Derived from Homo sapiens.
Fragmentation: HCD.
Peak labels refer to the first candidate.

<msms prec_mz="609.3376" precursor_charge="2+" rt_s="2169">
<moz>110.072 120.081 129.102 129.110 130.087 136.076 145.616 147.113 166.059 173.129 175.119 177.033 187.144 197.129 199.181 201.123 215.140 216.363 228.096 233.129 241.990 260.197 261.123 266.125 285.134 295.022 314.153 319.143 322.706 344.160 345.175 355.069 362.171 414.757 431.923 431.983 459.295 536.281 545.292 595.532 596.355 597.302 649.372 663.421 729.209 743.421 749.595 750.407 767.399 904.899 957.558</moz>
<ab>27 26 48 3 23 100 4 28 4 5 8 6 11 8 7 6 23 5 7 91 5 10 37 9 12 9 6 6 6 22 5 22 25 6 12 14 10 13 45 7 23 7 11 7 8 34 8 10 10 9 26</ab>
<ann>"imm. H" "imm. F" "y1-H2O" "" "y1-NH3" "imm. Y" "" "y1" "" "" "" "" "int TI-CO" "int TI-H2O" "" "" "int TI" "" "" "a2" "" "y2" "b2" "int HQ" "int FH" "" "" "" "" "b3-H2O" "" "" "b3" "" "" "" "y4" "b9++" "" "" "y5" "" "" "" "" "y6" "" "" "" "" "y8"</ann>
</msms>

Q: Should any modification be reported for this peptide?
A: Modifications to report: none.

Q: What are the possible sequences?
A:
  PYTIFHQALK [0.99]